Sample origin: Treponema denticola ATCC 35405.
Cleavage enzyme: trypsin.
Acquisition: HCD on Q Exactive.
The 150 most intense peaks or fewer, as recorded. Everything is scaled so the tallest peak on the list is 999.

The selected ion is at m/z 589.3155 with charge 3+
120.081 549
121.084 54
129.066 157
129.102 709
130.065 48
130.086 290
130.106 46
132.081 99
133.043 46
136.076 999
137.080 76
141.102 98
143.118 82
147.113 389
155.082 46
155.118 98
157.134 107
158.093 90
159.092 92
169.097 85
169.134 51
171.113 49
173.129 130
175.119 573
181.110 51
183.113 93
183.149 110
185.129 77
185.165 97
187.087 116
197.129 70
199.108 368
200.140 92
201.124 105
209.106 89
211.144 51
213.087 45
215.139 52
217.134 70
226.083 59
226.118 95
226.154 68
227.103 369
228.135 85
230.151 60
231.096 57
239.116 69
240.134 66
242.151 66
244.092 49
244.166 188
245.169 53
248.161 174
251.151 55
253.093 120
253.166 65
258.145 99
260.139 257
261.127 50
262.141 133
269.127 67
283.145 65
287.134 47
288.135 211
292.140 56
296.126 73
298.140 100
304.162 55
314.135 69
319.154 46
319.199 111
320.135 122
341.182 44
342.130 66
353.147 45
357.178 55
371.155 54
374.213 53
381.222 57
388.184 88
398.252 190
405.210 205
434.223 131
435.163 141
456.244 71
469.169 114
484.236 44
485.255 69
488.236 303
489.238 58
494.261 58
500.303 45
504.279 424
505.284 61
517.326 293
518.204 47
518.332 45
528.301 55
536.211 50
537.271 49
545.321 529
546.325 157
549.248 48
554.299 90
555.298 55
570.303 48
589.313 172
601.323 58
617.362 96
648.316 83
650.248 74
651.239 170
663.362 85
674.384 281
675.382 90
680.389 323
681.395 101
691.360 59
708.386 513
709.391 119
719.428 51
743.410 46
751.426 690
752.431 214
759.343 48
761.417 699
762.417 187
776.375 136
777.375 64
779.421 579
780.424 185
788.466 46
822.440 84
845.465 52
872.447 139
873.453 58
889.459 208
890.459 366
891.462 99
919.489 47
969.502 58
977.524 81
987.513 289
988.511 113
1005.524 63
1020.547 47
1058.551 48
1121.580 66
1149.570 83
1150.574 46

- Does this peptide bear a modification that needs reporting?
  No.

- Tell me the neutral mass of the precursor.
  Take the m/z, subtract 1.00728, multiply what remains by 3, and you get 1764.925 Da.

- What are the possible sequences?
  RLQFYAPESGIVTER
Posterior probability: 99%
Close rivals: none

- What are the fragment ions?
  {"120.081": "imm(F)", "121.084": "imm(F) isotope", "136.076": "imm(Y)", "137.080": "imm(Y) isotope", "141.102": "internal-AP-CO", "143.118": "internal-GI-CO", "158.093": "y1-NH3+", "169.097": "internal-AP", "171.113": "internal-GI", "173.129": "internal-VT-CO", "175.119": "y1+", "183.113": "internal-VT-H2O", "199.108": "internal-PE-CO", "201.124": "internal-VT", "213.087": "internal-TE-H2O", "227.103": "internal-PE", "231.096": "internal-TE", "240.134": "internal-SGI-H2O", "242.151": "internal-LQ", "253.166": "b2-NH3+", "258.145": "internal-SGI", "287.134": "y2-NH3+", "296.126": "internal-PES-H2O", "298.140": "internal-APE", "304.162": "y2+", "314.135": "internal-PES", "371.155": "internal-PESG", "381.222": "b3-NH3+", "388.184": "y3-NH3+", "398.252": "b3+", "405.210": "y3+", "485.255": "y9-H2O++", "494.261": "y9++", "504.279": "y4+", "505.284": "y4+ isotope", "517.326": "a4+", "518.332": "a4+ isotope", "545.321": "b4+", "546.325": "b4+ isotope", "589.313": "parent+++", "617.362": "y5+", "674.384": "y6+", "675.382": "y6+ isotope", "680.389": "a5+", "681.395": "a5+ isotope", "691.360": "b5-NH3+", "708.386": "b5+", "709.391": "b5+ isotope", "743.410": "y7-H2O+", "751.426": "a6+", "752.431": "a6+ isotope", "761.417": "y7+", "762.417": "y7+ isotope", "779.421": "b6+", "780.424": "b6+ isotope", "872.447": "y8-H2O+", "873.453": "y8-H2O+ isotope", "890.459": "y8+", "891.462": "y8+ isotope", "969.502": "y9-H2O+", "977.524": "a8+", "987.513": "y9+", "988.511": "y9+ isotope", "1005.524": "b8+", "1058.551": "y10+", "1121.580": "a10+", "1149.570": "b10+", "1150.574": "b10+ isotope"}
Apparently also in the isolation window: TWIQVDMQR (2+), giving b2+ 288.135, y4+ 549.248, y5+ 648.316, y6+ 776.375, y7+ 889.459